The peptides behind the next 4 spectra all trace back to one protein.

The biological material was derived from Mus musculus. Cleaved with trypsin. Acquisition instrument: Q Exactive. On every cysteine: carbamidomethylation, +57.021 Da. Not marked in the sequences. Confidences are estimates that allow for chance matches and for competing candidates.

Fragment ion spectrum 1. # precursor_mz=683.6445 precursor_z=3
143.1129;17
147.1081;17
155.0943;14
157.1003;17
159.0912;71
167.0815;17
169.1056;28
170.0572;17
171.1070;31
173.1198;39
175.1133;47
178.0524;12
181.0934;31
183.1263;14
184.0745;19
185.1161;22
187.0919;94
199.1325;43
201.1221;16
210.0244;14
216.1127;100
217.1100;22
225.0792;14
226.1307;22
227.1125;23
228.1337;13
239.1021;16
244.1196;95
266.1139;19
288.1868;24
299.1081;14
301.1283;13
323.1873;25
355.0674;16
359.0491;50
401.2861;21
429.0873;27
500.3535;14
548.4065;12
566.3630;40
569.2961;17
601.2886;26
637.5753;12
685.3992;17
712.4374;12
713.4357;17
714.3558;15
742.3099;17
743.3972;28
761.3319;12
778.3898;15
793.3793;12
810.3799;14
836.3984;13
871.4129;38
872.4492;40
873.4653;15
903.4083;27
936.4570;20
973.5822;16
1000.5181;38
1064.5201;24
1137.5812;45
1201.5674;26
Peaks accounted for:
mz,ion
159.0912,imm. W
216.1127,a2+
301.1283,b3+
401.2861,y3+
500.3535,y4+
601.2886,y9++
810.3799,y13++
871.4129,y15-CH4SO++
903.4083,y15++
936.4570,y7+
1000.5181,y8-CH4SO+
1064.5201,y8+
1137.5812,y9-CH4SO+
1201.5674,y9+
Proposed sequence: GWGEGDFVHQCM(+15.99)EVLLR [confident, 99%]

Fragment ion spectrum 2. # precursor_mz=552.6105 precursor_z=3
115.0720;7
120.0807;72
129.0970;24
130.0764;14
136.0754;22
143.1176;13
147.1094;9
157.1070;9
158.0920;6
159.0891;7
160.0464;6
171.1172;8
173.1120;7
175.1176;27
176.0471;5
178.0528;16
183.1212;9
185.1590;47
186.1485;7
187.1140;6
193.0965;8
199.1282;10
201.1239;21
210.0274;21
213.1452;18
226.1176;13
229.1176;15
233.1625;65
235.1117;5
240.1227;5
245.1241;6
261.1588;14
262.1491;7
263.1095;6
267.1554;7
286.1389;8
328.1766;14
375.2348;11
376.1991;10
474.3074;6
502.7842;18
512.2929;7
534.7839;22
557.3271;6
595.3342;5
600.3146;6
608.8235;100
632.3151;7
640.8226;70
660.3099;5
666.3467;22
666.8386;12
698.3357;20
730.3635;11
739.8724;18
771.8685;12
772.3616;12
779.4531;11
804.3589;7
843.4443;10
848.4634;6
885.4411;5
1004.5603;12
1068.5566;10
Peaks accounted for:
mz,ion
120.0807,imm. F
136.0754,imm. Y
157.1070,y1-H2O+
158.0920,y1-NH3+
175.1176,y1+
233.1625,a2+
245.1241,y2-NH3+
261.1588,b2+
262.1491,y2+
375.2348,y3+
474.3074,y4+
502.7842,y8-CH4SO++
534.7839,y8++
608.8235,y10-CH4SO++
632.3151,y10-NH3++
640.8226,y10++
660.3099,int. PDRYQ
698.3357,y11++
739.8724,y12-CH4SO++
771.8685,y12++
848.4634,y7-CH4SO+
1004.5603,y8-CH4SO+
1068.5566,y8+
Proposed sequence: IFDPDRYQM(+15.99)VISR [confident, 99%]

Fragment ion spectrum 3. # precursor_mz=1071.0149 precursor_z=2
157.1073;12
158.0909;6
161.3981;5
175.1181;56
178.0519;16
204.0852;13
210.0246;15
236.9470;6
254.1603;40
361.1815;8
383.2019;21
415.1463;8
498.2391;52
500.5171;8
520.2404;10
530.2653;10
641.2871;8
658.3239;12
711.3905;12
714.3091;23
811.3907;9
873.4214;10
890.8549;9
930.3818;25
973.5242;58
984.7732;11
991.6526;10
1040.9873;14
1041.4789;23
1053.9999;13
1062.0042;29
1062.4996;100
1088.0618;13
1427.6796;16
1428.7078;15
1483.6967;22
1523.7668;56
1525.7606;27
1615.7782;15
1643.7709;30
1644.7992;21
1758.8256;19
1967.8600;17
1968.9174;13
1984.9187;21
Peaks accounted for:
mz,ion
157.1073,y1-H2O+
158.0909,y1-NH3+
175.1181,y1+
254.1603,b2+
361.1815,y3+
383.2019,b3+
498.2391,y4+
530.2653,b4+
658.3239,b5+
714.3091,y6+
930.3818,y8+
1062.0042,parent-H2O++
1062.4996,parent-NH3++
1483.6967,y13+
1615.7782,a14+
1643.7709,b14+
1758.8256,y15+
1984.9187,y17+
Proposed sequence: RPEFQPLLTESESEHGER [confident, 99%]

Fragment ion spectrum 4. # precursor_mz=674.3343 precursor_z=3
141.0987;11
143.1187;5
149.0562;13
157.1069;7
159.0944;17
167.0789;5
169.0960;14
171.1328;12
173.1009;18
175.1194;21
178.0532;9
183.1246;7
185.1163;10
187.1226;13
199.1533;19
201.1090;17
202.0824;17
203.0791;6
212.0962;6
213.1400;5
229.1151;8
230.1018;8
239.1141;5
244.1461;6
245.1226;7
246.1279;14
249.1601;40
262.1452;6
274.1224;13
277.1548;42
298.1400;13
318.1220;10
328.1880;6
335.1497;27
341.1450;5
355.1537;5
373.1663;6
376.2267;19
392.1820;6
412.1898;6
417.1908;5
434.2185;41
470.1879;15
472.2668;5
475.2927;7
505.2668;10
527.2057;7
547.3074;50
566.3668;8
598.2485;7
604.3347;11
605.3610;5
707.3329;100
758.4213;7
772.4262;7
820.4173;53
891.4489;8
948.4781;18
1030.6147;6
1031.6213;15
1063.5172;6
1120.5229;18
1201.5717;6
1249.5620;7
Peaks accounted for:
mz,ion
157.1069,y1-H2O+
169.0960,int. PA
175.1194,y1+
246.1279,int. LC-CO
249.1601,a2+
274.1224,int. LC
277.1548,b2+
298.1400,int. EPA
318.1220,y2-NH3+
328.1880,int. VVE
335.1497,y2+
376.2267,b3+
417.1908,y3-NH3+
434.2185,y3+
470.1879,int. PAEGD
475.2927,b4+
547.3074,y4+
604.3347,b5+
707.3329,y5+
772.4262,b7+
820.4173,y6+
891.4489,y7+
948.4781,y8+
1120.5229,y10+
1201.5717,b12+
1249.5620,y11+
Proposed sequence: YLVVEPAEGDGALCLVCR [confident, 99%]

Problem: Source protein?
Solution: EPM2A-interacting protein 1 (Epm2aip1, Q8VEH5).

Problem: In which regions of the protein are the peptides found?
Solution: YLVVEPAEGDGALCLVCR (26-43), GWGEGDFVHQCMEVLLR (115-131), RPEFQPLLTESESEHGER (316-333), IFDPDRYQMVISR (455-467).

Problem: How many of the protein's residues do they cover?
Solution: They account for 66 of the protein's 606 residues (11%).